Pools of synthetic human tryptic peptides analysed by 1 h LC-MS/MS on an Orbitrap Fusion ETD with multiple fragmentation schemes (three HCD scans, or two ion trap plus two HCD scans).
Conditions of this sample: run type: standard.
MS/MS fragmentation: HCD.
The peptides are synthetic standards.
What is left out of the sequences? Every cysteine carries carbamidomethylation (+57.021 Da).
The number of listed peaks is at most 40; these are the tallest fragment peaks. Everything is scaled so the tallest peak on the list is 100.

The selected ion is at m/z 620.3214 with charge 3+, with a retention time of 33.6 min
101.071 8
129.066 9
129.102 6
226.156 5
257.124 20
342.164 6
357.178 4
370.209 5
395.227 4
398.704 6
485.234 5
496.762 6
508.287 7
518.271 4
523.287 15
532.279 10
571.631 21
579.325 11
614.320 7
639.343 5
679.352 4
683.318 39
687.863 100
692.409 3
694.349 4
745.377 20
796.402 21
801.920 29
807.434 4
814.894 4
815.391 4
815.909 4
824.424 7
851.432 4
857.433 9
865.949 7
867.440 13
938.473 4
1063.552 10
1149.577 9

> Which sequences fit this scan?
GAQLDPKGGPAALCGATFK
Estimated probability: 99%

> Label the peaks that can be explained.
y3	395.227
y5	523.287
y6	683.318
y6++	342.164
y7	796.402
y7++	398.704
y8	867.440
y9	938.473
y10++	518.271
y12	1149.577
y13++	639.343
y14++	687.863
y15++	745.377
y16++	801.920
y17++	865.949
b2	129.066
b3	257.124
b4	370.209
b5	485.234
b9	824.424
b11++	496.762
b12	1063.552
b12++	532.279
y1-H2O	129.102
y14-NH3++	679.352
y17-NH3++	857.433
a2	101.071
p-H2O+++	614.320
PK internal	226.156
QLD internal	357.178
PKGGPA internal	508.287

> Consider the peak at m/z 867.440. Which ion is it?
The ion observed at m/z 867.440 is y8. It represents the last 8 residues (ALCGATFK), charge 1+.